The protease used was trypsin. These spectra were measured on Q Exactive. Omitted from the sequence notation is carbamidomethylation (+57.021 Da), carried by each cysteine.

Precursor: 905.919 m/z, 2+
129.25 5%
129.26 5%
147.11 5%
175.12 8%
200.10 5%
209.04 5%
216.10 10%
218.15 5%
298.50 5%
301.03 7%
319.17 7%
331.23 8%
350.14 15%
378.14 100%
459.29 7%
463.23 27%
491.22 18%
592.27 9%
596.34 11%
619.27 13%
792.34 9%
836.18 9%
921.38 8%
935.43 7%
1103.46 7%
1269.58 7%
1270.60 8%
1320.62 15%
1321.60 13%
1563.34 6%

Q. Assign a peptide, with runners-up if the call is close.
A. [Gln->pyro-Glu]-QEHITAEEMYHQLAK (prob. 0.99)

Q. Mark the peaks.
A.
- y1+ +K, 147.11
- y2+ +A, 218.15
- y3+ +L, 331.23
- y4+ +Q, 459.29
- y5+ +H, 596.34
- y11+, 1320.62
- b3+ +[Gln->pyro-Glu]-QEH, 378.14
- b4+ +I, 491.22
- b5+ +T, 592.27
- b7+ +AE, 792.34
- b8+ +E, 921.38
- a3+, 350.14
- a4+, 463.23

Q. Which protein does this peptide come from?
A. Ferric uptake regulation protein (fur, A0A0K2G8T7), residues 36 to 50.

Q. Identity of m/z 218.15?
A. m/z 218.15 = y2+; the last 2 residues (AK), charge 1+.

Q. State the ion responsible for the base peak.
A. Assignment for m/z 378.14: b3+, i.e. the first 3 residues (QEH), charge 1+.